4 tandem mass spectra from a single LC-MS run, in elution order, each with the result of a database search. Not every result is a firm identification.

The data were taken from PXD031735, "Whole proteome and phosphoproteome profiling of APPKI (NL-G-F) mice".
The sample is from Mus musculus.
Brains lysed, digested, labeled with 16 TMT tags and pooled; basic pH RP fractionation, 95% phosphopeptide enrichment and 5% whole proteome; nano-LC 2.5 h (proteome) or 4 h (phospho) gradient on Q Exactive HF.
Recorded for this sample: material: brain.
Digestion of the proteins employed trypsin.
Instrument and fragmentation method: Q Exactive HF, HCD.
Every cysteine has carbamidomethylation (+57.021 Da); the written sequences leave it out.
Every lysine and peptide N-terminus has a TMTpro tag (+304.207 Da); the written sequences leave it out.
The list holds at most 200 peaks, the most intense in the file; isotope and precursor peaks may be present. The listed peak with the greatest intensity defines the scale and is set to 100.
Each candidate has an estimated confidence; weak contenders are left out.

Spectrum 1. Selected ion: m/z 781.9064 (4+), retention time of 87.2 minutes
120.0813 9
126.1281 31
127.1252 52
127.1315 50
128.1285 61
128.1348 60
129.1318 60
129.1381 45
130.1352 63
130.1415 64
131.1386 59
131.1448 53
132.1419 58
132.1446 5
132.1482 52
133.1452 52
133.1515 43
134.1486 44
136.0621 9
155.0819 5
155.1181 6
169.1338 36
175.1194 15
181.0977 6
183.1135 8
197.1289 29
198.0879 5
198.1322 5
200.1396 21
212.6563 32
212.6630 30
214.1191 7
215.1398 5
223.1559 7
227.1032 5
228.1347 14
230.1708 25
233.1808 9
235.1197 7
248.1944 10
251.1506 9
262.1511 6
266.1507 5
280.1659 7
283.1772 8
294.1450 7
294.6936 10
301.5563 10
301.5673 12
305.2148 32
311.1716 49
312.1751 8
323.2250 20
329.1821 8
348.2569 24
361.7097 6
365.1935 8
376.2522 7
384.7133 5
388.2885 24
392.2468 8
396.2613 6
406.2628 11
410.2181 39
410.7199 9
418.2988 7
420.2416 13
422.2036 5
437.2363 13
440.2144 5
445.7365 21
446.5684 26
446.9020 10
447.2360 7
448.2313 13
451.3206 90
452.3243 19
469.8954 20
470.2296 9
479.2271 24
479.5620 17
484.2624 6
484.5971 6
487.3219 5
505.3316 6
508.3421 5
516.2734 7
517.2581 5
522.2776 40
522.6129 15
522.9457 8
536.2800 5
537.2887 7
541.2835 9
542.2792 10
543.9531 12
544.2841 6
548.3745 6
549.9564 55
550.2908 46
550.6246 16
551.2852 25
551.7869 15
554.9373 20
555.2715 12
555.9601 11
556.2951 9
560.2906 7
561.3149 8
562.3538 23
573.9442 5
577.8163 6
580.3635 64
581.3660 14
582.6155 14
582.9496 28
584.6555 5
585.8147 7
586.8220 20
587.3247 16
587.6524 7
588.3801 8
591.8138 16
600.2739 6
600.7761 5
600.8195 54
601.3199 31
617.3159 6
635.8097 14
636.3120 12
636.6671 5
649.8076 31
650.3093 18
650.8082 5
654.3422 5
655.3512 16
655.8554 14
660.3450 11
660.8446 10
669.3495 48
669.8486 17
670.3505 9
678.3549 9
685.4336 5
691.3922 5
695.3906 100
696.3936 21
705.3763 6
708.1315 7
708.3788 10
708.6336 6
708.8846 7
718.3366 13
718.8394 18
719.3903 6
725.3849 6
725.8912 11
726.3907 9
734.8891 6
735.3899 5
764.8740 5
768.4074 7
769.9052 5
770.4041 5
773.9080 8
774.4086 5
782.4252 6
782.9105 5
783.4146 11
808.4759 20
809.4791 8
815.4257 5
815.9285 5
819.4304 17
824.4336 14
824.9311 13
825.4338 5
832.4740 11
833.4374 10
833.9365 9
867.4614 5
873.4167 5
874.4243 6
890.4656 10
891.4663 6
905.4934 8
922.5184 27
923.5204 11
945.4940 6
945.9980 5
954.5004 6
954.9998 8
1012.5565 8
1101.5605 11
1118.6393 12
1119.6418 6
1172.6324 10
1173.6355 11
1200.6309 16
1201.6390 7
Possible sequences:
1. DRSSS[+79.9663]APNVHINTIEPVNIDEK picked at isotope +1, probability 70%
2. DRSS[+79.9663]SAPNVHINTIEPVNIDEK picked at isotope +1, probability 20%
3. DRS[+79.9663]SSAPNVHINTIEPVNIDEK picked at isotope +1, probability 10%
Protein's organism: Mus musculus
Annotation for the leading candidate:
451.3206	y1 +K
580.3635	y2 +E
695.3906	y3 +D
808.4759	y4 +I
922.5184	y5 +N
1118.6393	y7 +PV
420.2416	b1 +D
600.2739	b8++
649.8076	b9++ +V
718.3366	b10++ +H
479.2271	b10+++
554.9373	b12+++ +IN
562.3538	y2-H2O
905.4934	y5-NH3
819.4304	b5-H3PO4
410.2181	b5-H3PO4++
890.4656	b6-H3PO4
445.7365	b6-H3PO4++
551.2852	b8-H3PO4++
1200.6309	b9-H3PO4
600.8195	b9-H3PO4++
669.3495	b10-H3PO4++
725.8912	b11-H3PO4++
833.4374	b13-H3PO4++
873.4167	b13-H2O++
954.5004	b15-H3PO4++
392.2468	a1
169.1338	PV-CO internal
197.1289	PV internal
200.1396	IN-CO internal
214.1191	NV internal
215.1398	TI internal
223.1559	HI-CO internal
227.1032	EP internal
228.1347	IN internal
251.1506	HI internal
311.1716	PNV internal
329.1821	INT internal
365.1935	HIN internal
440.2144	EPVN internal
448.2313	PNVH internal
561.3149	PNVHI internal
305.2148	tag ion
126.1281	reporter ion
127.1252	reporter ion
127.1315	reporter ion
128.1285	reporter ion
128.1348	reporter ion
129.1318	reporter ion
129.1381	reporter ion
130.1352	reporter ion
130.1415	reporter ion
131.1386	reporter ion
131.1448	reporter ion
132.1419	reporter ion
132.1446	reporter ion
132.1482	reporter ion
133.1452	reporter ion
133.1515	reporter ion
134.1486	reporter ion
198.1322	PV internal isotope
312.1751	PNV internal isotope
410.7199	b5-H3PO4++ isotope
452.3243	y1 isotope
479.5620	b10+++ isotope
551.7869	b8-H3PO4++ isotope
555.2715	b12+++ isotope
581.3660	y2 isotope
600.7761	b8++ isotope
601.3199	b9-H3PO4++ isotope
650.3093	b9++ isotope
650.8082	b9++ 2nd isotope
669.8486	b10-H3PO4++ isotope
670.3505	b10-H3PO4++ 2nd isotope
696.3936	y3 isotope
718.8394	b10++ isotope
726.3907	b11-H3PO4++ isotope
809.4791	y4 isotope
833.9365	b13-H3PO4++ isotope
891.4663	b6-H3PO4 isotope
923.5204	y5 isotope
954.9998	b15-H3PO4++ isotope
1119.6418	y7 isotope
1201.6390	b9-H3PO4 isotope

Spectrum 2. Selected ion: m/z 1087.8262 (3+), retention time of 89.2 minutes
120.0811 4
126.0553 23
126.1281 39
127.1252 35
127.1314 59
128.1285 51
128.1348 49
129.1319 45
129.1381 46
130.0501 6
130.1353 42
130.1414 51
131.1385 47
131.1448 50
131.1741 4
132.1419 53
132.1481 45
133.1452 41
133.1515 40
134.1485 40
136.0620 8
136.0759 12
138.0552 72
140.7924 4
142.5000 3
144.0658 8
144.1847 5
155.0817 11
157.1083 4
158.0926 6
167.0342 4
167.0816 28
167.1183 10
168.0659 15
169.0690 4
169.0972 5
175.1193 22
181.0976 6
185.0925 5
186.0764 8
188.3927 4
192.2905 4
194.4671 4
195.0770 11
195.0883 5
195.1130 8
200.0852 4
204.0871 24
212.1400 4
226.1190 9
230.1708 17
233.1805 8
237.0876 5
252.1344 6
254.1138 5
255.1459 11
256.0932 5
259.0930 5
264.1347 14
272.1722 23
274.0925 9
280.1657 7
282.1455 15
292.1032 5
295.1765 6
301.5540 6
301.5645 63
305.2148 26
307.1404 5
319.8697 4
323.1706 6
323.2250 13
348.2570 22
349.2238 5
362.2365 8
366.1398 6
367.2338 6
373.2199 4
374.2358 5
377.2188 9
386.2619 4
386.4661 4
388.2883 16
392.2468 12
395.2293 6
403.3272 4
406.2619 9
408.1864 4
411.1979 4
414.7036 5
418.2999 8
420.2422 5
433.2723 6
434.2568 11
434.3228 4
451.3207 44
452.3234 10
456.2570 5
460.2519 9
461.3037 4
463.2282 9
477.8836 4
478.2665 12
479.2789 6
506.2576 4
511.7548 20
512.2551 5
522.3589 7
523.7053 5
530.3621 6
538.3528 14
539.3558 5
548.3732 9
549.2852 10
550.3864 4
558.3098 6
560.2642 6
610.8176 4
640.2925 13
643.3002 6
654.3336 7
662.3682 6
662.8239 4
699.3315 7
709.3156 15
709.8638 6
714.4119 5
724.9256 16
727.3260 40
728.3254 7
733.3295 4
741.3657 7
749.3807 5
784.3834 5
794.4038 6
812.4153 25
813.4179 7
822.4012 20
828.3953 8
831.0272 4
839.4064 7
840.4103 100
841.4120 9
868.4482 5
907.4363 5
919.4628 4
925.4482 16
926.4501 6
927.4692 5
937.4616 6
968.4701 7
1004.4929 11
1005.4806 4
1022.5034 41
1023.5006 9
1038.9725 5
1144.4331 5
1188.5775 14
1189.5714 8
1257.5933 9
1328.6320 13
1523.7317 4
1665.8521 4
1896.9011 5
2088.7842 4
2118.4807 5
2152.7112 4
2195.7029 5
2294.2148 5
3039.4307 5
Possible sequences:
1. SSCSLPPSLTTSTLAS[+79.9663]PS[+79.9663]PPSSGHSTPR picked at isotope +1, probability 85%
2. none of these, probability 15%
Calculated monoisotopic mass: 3259.4794 Da | Protein's organism: Mus musculus | Residues whose order the peaks leave open: C3-S18, G23-H24
Annotation:
175.1193	y1 +R
272.1722	y2 +P
373.2199	y3 +T
460.2519	y4 +S
654.3336	y6 +GH
741.3657	y7 +S
828.3953	y8 +S
414.7036	y8++
925.4482	y9 +P
463.2282	y9++
1022.5034	y10 +P
511.7548	y10++
392.2468	b1 +S
479.2789	b2 +S
157.1083	y1-H2O
158.0926	y1-NH3
255.1459	y2-NH3
907.4363	y9-H2O
1004.4929	y10-H2O
1005.4806	y10-NH3
1188.5775	y12-H3PO4
305.2148	tag ion
126.1281	reporter ion
127.1252	reporter ion
127.1314	reporter ion
128.1285	reporter ion
128.1348	reporter ion
129.1319	reporter ion
129.1381	reporter ion
130.1353	reporter ion
130.1414	reporter ion
131.1385	reporter ion
131.1448	reporter ion
132.1419	reporter ion
132.1481	reporter ion
133.1452	reporter ion
133.1515	reporter ion
134.1485	reporter ion
512.2551	y10++ isotope
926.4501	y9 isotope
1023.5006	y10 isotope
1189.5714	y12-H3PO4 isotope

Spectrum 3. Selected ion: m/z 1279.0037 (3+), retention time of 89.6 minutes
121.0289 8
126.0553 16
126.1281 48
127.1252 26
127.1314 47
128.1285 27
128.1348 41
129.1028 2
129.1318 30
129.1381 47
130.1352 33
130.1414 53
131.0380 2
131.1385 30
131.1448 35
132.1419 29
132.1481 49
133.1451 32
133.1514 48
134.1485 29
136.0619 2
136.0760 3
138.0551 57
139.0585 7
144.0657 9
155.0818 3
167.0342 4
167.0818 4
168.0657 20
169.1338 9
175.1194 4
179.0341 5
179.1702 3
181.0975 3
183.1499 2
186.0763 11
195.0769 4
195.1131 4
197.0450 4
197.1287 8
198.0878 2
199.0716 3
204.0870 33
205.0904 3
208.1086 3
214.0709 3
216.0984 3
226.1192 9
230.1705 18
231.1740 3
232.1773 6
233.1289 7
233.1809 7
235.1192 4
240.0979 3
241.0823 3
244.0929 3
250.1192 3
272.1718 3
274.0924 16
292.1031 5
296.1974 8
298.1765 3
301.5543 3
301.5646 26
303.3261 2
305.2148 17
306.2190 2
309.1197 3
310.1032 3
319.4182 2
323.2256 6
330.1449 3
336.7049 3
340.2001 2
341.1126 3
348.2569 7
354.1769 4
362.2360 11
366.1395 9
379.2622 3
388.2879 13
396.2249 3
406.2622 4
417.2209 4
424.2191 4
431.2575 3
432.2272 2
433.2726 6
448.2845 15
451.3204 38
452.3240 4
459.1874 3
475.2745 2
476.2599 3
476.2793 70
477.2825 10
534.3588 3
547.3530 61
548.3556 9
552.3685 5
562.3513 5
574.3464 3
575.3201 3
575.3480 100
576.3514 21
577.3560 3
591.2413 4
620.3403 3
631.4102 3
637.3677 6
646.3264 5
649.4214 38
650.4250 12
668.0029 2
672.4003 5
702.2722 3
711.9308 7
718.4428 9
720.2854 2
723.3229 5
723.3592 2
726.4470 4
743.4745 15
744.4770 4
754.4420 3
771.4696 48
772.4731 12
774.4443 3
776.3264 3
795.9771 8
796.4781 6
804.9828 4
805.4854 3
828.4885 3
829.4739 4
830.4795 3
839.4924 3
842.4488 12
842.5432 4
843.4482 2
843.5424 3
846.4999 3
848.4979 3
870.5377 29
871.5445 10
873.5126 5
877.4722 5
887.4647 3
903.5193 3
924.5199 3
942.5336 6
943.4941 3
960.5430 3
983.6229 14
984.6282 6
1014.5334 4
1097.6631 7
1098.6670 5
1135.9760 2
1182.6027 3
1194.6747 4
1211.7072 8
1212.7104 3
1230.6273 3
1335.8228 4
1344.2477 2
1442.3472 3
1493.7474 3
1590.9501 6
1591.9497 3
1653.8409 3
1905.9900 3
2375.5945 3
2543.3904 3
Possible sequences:
1. GNVPVVLNNPYSENEQSPASGKQS[+79.9663]PTK picked at isotope +1, probability 98%
Calculated monoisotopic mass: 3832.9818 Da | Protein's organism: Mus musculus | Residues whose order the peaks leave open: P10-S24
Annotation:
451.3204	y1 +K
552.3685	y2 +T
649.4214	y3 +P
362.2360	b1 +G
476.2793	b2 +N
575.3480	b3 +V
672.4003	b4 +P
771.4696	b5 +V
870.5377	b6 +V
983.6229	b7 +L
1097.6631	b8 +N
1211.7072	b9 +N
534.3588	y2-H2O
631.4102	y3-H2O
718.4428	y4-H3PO4
846.4999	y5-H3PO4
1335.8228	y7-H3PO4
711.9308	y8-H3PO4++
1590.9501	y10-H3PO4
795.9771	y10-H3PO4++
839.4924	y11-H3PO4++
903.5193	y12-H3PO4++
754.4420	b5-NH3
1194.6747	b9-NH3
448.2845	a2
547.3530	a3
743.4745	a5
842.5432	a6
169.1338	VP-CO internal
197.1287	VP internal
198.0878	QS-H2O internal
216.0984	QS internal
244.0929	EN internal
296.1974	VPV internal
459.1874	NEQS internal
591.2413	PYSEN internal
637.3677	PVVLNN internal
720.2854	PYSENE internal
873.5126	PASGKQ internal
136.0760	imm Y
305.2148	tag ion
126.1281	reporter ion
127.1252	reporter ion
127.1314	reporter ion
128.1285	reporter ion
128.1348	reporter ion
129.1318	reporter ion
129.1381	reporter ion
130.1352	reporter ion
130.1414	reporter ion
131.1385	reporter ion
131.1448	reporter ion
132.1419	reporter ion
132.1481	reporter ion
133.1451	reporter ion
133.1514	reporter ion
134.1485	reporter ion
306.2190	tag ion isotope
452.3240	y1 isotope
477.2825	b2 isotope
548.3556	a3 isotope
576.3514	b3 isotope
577.3560	b3 2nd isotope
650.4250	y3 isotope
744.4770	a5 isotope
772.4731	b5 isotope
796.4781	y10-H3PO4++ isotope
843.5424	a6 isotope
871.5445	b6 isotope
984.6282	b7 isotope
1098.6670	b8 isotope
1212.7104	b9 isotope
1591.9497	y10-H3PO4 isotope

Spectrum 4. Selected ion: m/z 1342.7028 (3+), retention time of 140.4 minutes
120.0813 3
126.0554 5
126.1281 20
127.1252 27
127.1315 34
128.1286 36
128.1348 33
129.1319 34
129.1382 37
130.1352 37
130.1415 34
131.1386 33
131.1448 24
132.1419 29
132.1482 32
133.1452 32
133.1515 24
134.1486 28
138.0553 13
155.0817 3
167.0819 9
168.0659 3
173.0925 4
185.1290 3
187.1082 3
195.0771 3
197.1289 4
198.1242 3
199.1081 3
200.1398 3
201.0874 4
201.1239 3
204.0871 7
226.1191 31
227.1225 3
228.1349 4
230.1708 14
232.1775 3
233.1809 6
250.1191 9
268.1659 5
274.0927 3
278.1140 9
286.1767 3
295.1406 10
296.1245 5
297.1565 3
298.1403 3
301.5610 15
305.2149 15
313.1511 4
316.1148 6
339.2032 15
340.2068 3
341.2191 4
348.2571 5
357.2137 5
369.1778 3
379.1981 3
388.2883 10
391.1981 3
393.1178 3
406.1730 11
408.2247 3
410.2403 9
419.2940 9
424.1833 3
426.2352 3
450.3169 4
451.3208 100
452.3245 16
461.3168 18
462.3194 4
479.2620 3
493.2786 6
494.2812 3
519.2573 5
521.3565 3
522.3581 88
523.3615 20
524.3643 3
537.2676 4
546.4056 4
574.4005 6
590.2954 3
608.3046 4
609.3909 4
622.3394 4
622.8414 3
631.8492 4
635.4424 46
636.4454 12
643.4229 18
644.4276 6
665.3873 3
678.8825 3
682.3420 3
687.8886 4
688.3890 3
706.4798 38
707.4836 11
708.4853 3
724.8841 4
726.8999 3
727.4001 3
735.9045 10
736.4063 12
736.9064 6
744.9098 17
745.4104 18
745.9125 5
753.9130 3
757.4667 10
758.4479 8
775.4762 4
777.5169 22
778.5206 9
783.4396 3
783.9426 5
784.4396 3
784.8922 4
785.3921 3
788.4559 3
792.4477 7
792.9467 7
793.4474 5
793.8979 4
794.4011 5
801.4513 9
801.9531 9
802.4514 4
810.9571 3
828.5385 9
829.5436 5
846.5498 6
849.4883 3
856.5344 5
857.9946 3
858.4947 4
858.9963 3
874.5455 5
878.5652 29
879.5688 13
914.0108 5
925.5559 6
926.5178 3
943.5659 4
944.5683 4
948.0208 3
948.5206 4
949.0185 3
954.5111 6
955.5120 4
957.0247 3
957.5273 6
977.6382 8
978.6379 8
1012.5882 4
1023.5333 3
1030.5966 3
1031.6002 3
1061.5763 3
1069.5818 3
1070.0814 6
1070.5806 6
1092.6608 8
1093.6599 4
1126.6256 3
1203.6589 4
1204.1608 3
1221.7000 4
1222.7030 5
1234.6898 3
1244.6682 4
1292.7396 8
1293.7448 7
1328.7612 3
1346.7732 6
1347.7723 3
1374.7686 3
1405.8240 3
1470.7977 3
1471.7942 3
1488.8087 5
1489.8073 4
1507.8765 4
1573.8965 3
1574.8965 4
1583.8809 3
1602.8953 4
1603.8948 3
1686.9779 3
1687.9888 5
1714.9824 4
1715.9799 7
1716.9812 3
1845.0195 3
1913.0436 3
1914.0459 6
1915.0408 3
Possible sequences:
1. RLSNVS[+79.9663]SSGSINLLES[+79.9663]PQLATLAEDVTAALAK picked at isotope +2, probability 35%
2. RLSNVSS[+79.9663]SGSINLLES[+79.9663]PQLATLAEDVTAALAK picked at isotope +2, probability 15%
3. RLSNVSSS[+79.9663]GSINLLES[+79.9663]PQLATLAEDVTAALAK picked at isotope +2, probability 15%
4. RLSNVS[+79.9663]SSGSINLLESPQLAT[+79.9663]LAEDVTAALAK picked at isotope +2, probability 10%
5. none of these, probability 25%
Annotation for the leading candidate:
451.3208	y1 +K
522.3581	y2 +A
635.4424	y3 +L
706.4798	y4 +A
777.5169	y5 +A
878.5652	y6 +T
977.6382	y7 +V
1092.6608	y8 +D
1221.7000	y9 +E
1292.7396	y10 +A
1405.8240	y11 +L
461.3168	b1 +R
574.4005	b2 +L
775.4762	b4 +SN
874.5455	b5 +V
608.3046	b8++ +S[+79.9663]SS
793.8979	b12++
643.4229	b3-H2O
757.4667	b4-H2O
758.4479	b4-NH3
856.5344	b5-H2O
943.5659	b6-H3PO4
1023.5333	b6-H2O
1030.5966	b7-H3PO4
1374.7686	b11-H3PO4
687.8886	b11-H3PO4++
1488.8087	b12-H3PO4
744.9098	b12-H3PO4++
784.8922	b12-H2O++
801.4513	b13-H3PO4++
1714.9824	b14-H3PO4
857.9946	b14-H3PO4++
546.4056	a2
846.5498	a5
155.0817	AT-H2O internal
173.0925	AT internal
185.1290	LA internal
198.1242	PQ-CO internal
200.1398	IN-CO internal
201.0874	AE internal
201.1239	LS internal
226.1191	PQ internal
228.1349	IN internal
268.1659	LAT-H2O internal
286.1767	LAT internal
316.1148	AED internal
339.2032	PQL internal
341.2191	INL internal
357.2137	ATLA internal
393.1178	S[+79.9663]PQ internal
410.2403	PQLA internal
305.2149	tag ion
126.1281	reporter ion
127.1252	reporter ion
127.1315	reporter ion
128.1286	reporter ion
128.1348	reporter ion
129.1319	reporter ion
129.1382	reporter ion
130.1352	reporter ion
130.1415	reporter ion
131.1386	reporter ion
131.1448	reporter ion
132.1419	reporter ion
132.1482	reporter ion
133.1452	reporter ion
133.1515	reporter ion
134.1486	reporter ion
227.1225	PQ internal isotope
340.2068	PQL internal isotope
452.3245	y1 isotope
462.3194	b1 isotope
523.3615	y2 isotope
524.3643	y2 2nd isotope
636.4454	y3 isotope
644.4276	b3-H2O isotope
688.3890	b11-H3PO4++ isotope
707.4836	y4 isotope
708.4853	y4 2nd isotope
745.4104	b12-H3PO4++ isotope
745.9125	b12-H3PO4++ 2nd isotope
778.5206	y5 isotope
785.3921	b12-H2O++ isotope
794.4011	b12++ isotope
801.9531	b13-H3PO4++ isotope
802.4514	b13-H3PO4++ 2nd isotope
858.4947	b14-H3PO4++ isotope
858.9963	b14-H3PO4++ 2nd isotope
879.5688	y6 isotope
944.5683	b6-H3PO4 isotope
978.6379	y7 isotope
1031.6002	b7-H3PO4 isotope
1093.6599	y8 isotope
1222.7030	y9 isotope
1293.7448	y10 isotope
1489.8073	b12-H3PO4 isotope
1715.9799	b14-H3PO4 isotope
1716.9812	b14-H3PO4 2nd isotope